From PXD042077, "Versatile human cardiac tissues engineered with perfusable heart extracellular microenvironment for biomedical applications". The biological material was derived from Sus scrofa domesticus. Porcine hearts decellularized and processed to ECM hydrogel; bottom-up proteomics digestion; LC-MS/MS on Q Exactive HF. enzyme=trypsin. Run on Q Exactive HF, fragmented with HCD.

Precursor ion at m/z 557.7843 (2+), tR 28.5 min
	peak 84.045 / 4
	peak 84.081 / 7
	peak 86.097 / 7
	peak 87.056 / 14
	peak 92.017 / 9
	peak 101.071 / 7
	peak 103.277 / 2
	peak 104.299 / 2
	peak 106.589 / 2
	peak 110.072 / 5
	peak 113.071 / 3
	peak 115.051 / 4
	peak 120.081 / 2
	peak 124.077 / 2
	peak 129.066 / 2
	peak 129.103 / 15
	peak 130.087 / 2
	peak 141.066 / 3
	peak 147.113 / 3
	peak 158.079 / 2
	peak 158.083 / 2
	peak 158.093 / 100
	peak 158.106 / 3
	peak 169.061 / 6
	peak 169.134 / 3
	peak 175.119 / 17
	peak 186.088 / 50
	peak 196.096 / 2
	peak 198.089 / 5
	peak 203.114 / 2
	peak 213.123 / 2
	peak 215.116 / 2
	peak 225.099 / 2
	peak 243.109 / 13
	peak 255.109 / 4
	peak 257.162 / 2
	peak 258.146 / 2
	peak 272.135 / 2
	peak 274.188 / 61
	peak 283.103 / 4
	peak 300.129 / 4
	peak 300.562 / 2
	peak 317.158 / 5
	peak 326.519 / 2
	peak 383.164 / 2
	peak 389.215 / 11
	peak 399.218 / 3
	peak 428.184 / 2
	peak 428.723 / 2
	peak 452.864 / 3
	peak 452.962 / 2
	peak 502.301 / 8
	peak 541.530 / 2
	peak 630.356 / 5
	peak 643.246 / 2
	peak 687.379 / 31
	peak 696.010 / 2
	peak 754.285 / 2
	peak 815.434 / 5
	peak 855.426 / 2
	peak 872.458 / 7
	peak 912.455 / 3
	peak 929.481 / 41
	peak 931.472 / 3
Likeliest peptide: (cam)-GAGGQGQLDVR, 80%
Peaks accounted for:
| m/z | ion |
|---|---|
| 84.045 | Q-NH3 immonium |
| 86.097 | L/I immonium |
| 87.056 | a1 |
| 101.071 | Q immonium |
| 115.051 | b1 |
| 129.066 | internal-AG |
| 158.093 | a2 |
| 175.119 | y1 |
| 186.088 | b2 |
| 215.116 | a3 |
| 225.099 | b3-H2O |
| 243.109 | b3 |
| 257.162 | y2-NH3 |
| 272.135 | a4 |
| 274.188 | y2 |
| 300.129 | b4 |
| 389.215 | y3 |
| 399.218 | y7-H2O++ |
| 428.184 | b5 |
| 502.301 | y4 |
| 630.356 | y5 |
| 687.379 | y6 |
| 815.434 | y7 |
| 855.426 | y8-NH3 |
| 872.458 | y8 |
| 912.455 | y9-NH3 |
| 929.481 | y9 |